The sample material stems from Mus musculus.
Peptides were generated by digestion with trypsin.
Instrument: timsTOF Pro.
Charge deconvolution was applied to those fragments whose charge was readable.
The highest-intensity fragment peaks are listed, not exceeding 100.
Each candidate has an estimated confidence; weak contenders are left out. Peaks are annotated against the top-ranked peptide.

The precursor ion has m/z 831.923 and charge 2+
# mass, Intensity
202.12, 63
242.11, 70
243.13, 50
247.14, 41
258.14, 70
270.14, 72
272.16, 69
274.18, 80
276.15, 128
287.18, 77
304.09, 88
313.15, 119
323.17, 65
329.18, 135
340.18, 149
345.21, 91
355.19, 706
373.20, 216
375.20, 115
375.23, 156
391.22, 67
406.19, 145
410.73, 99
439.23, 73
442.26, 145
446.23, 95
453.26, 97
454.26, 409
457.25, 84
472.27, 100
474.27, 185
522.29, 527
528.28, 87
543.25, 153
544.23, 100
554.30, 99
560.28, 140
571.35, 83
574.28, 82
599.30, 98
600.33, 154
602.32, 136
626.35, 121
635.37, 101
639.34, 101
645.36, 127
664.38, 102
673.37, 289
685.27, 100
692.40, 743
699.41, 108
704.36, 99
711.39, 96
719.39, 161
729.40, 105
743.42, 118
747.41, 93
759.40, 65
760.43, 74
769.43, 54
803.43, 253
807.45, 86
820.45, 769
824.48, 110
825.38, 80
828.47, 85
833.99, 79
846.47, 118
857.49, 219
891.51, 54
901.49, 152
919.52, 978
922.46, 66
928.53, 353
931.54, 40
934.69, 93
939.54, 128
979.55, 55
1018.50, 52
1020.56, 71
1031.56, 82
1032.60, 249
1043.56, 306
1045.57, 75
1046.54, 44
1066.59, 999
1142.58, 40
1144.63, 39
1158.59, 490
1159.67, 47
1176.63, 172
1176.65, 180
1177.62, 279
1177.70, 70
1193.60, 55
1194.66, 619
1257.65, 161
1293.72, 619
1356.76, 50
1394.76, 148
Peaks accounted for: 760.43: y(6), 857.49: y(7), 928.53: y(8), 1043.56: y(9), 522.29: y(9) 2+, 1158.59: y(10), 1257.65: y(11), 243.13: b(2), 406.19: b(3), 743.42: y(6)-NH3
Potential peptides:
1) ELYVDDAPLELMVR (0.90)
PTMs: none; Elemental formula: C74H119N17O24S; Matched intensity: 14%; Bond coverage: 7 of 13; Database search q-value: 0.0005; Protein: Nuclear pore membrane glycoprotein 210-like (Nup210l, Q9D2F7); Location: 135-148